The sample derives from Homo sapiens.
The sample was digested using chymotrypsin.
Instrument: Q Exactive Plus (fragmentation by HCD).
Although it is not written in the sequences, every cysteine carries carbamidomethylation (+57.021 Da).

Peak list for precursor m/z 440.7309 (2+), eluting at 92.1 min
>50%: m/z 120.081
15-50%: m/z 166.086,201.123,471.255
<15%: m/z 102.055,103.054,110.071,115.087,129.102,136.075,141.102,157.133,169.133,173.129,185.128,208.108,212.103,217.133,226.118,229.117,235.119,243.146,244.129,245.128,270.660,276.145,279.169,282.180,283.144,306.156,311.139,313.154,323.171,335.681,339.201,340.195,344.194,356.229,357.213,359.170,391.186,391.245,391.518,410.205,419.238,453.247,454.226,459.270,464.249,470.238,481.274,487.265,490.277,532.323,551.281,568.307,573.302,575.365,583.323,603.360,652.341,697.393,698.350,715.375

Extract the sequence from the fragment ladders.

The uncharged mass of the precursor at m/z 440.7309 (2+) is 879.447 Da.

The y series is read from the C-terminus and starts from water plus a proton (19.018):
y1 166.086: +147.068 = F
y2 313.154: +147.068 = F
y3 410.205: +97.051 = P
y5 652.341: +242.136 = a gap that fits E + L/I, or K + N (order open)
What remains between the final y ion and the whole peptide (MH+)? 228.11 = a gap that fits D + L/I, or E + V (order open)

b ladder as read from the N-terminus, with a proton (1.007) as the base:
b2 229.117: +228.110 = a gap that fits D + L/I, or E + V, or M + P (order open)
b3 357.213: +128.096 = K
b4 471.255: +114.042 = N
b5 568.307: +97.052 = P
b6 715.375: +147.068 = F
What is left from the last b ion to MH+ less water: 147.07 = F

Partial sequence: (228.110 Da)KNPFF.

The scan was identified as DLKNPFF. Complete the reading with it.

228.110 Da is DL, whose residues add up to 228.111.
Its calculated mass is 879.449 Da, and the precursor gives 879.447.

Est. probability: 99%
Peaks accounted for:
120.081,F immonium
166.086,y1
201.123,a2
212.103,internal-NP
217.133,internal-PF-CO
229.117,b2
243.146,internal-KN
245.128,internal-PF
276.145,b5-NH3^2+
313.154,y2
339.201,b3-H2O
340.195,internal-KNP
356.229,internal-LKN
357.213,b3
359.170,internal-NPF
410.205,y3
453.247,b4-H2O
454.226,b4-NH3
471.255,b4
487.265,internal-KNPF
551.281,b5-NH3
568.307,b5
652.341,y5
698.350,b6-NH3
715.375,b6